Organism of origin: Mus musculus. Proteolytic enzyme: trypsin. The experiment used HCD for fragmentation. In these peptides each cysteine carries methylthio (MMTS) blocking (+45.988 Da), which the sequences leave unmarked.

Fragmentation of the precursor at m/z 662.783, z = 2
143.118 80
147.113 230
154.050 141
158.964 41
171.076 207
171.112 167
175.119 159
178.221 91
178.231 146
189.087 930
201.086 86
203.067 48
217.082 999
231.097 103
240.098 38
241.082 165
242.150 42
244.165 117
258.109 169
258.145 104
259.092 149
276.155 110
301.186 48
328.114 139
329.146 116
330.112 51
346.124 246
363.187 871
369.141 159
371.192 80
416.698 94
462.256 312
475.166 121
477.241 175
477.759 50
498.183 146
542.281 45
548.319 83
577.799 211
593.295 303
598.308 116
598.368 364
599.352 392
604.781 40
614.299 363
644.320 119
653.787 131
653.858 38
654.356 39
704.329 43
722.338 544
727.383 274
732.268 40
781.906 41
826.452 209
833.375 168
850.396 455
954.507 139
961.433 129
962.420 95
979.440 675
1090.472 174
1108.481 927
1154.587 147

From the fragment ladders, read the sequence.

In neutral form, the 2+ precursor at m/z 662.783 has a mass of 1323.551 Da.

The y ladder begins at 19.018 (water plus a proton) and is read from the C-terminus:
y1 147.113: +128.095 = K
y2 276.155: +129.042 = E
y3 363.187: +87.032 = S
y4 462.256: +99.069 = V
y5 593.295: +131.039 = M
y6 722.338: +129.043 = E
y7 850.396: +128.058 = Q
y8 979.440: +129.044 = E
y9 1108.481: +129.041 = E
Beyond the last y ion, up to the whole peptide (MH+): 216.08 = possibly D + T, or E + S (order not shown)

b series from the N-terminal end, starting value H+ (1.007):
b2 217.082: +216.075 = possibly D + T, or E + S (order not shown)
b3 346.124: +129.042 = E
b4 475.166: +129.042 = E
b6 732.268: +257.102 = possibly A + W, or E + Q (order not shown)

Partial sequence: <gap 216.075>EEQEMVSEK.

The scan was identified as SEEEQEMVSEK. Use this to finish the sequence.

Gap 216.075 -> SE (216.075)
Total: 1323.550 Da calculated, 1323.551 Da from the precursor.

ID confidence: 99%
Explained peaks: 147.113 = y1 +K, 276.155 = y2 +E, 363.187 = y3 +S, 462.256 = y4 +V, 593.295 = y5 +M, 722.338 = y6 +E, 850.396 = y7 +Q, 979.440 = y8 +E, 1108.481 = y9 +E, 217.082 = b2 +SE, 346.124 = b3 +E, 475.166 = b4 +E, 732.268 = b6 +QE, 258.145 = y2-H2O, 704.329 = y6-H2O, 833.375 = y7-NH3, 416.698 = y7-H2O^2, 961.433 = y8-H2O, 962.420 = y8-NH3, 1090.472 = y9-H2O, 328.114 = b3-H2O, 189.087 = a2, 231.097 = internal EE-CO, 240.098 = internal EQ-H2O, 241.082 = internal EE-H2O, 258.109 = internal EQ, 259.092 = internal EE
Further peaks fit a co-eluting peptide: AVAEQVLHSQSR (2+), giving 171.112 = b2, 175.119 = y1, 242.150 = b3, 371.192 = b4, 477.241 = y4, 614.299 = y5, 727.383 = y6, 826.452 = y7, 954.507 = y8, 1154.587 = y10